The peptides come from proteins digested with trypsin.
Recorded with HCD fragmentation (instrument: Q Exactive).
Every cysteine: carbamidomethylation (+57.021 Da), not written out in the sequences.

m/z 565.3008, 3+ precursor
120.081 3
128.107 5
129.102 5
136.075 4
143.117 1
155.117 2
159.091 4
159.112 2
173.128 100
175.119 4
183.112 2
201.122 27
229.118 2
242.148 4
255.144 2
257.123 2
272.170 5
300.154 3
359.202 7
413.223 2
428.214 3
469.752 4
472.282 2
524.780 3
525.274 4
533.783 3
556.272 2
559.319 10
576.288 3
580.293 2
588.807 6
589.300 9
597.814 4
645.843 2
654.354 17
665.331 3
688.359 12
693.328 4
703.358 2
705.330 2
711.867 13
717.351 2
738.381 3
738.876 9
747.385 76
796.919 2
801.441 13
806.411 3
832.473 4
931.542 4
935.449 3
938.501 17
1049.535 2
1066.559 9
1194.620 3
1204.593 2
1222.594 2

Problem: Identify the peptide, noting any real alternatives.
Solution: TVADIQQHLESLSPR (prob. 0.99)

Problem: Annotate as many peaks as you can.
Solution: [(173.128, "a2+"), (175.119, "y1+"), (183.112, "b2-H2O+"), (201.122, "b2+"), (229.118, "int(DI)"), (242.148, "int(IQ)"), (255.144, "y2-NH3+"), (257.123, "int(QQ)"), (272.170, "y2+"), (300.154, "int(ADI)"), (359.202, "y3+"), (428.214, "int(ADIQ)"), (469.752, "y8++"), (472.282, "y4+"), (524.780, "y9-H2O++"), (525.274, "y9-NH3++"), (533.783, "y9++"), (559.319, "y5+"), (588.807, "y10-H2O++"), (589.300, "y10-NH3++"), (597.814, "y10++"), (645.843, "y11-NH3++"), (654.354, "y11++"), (688.359, "y6+"), (711.867, "b13++"), (738.381, "b7-H2O+"), (738.876, "y13-NH3++"), (747.385, "y13++"), (796.919, "y14++"), (801.441, "y7+"), (938.501, "y8+"), (1049.535, "y9-NH3+"), (1066.559, "y9+"), (1194.620, "y10+"), (1204.593, "b11-H2O+"), (1222.594, "b11+")]

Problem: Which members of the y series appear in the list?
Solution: y1, y2, y3, y4, y5, y6, y7, y8, y9, y10, y11, y13 and y14.